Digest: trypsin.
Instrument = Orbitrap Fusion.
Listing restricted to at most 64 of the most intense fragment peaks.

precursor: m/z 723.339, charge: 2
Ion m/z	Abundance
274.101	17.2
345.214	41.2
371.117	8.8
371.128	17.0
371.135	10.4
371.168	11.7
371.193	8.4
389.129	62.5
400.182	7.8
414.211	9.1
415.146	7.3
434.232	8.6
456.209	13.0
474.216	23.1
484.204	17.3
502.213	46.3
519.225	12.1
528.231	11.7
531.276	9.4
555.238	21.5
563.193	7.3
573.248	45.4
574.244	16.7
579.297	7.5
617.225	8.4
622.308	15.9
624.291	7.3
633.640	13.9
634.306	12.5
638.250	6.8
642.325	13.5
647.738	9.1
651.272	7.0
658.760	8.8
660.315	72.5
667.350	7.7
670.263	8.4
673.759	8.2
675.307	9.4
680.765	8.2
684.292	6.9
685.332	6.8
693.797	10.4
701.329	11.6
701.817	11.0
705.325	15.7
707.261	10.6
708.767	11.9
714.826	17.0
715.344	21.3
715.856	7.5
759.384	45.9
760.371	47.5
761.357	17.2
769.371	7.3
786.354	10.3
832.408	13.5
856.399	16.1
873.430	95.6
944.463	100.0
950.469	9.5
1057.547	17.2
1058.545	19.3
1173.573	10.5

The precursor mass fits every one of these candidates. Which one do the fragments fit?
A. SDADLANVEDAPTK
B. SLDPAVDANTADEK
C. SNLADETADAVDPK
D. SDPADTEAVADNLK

Candidate A: SDADLANVEDAPTK.

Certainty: very strong
Fragment matches:
  274.101 b3
  345.214 y3
  371.117 b4-H2O
  371.193 y7-H2O^2
  389.129 b4
  474.216 a5
  484.204 b5-H2O
  502.213 b5
  531.276 y5
  555.238 b6-H2O
  573.248 b6
  622.308 y12^2
  660.315 y6
  670.263 b7-NH3
  714.826 parent-NH3^2
  759.384 y7
  786.354 b8
  856.399 y8-NH3
  873.430 y8
  944.463 y9
  1057.547 y10
  1058.545 y10 M+1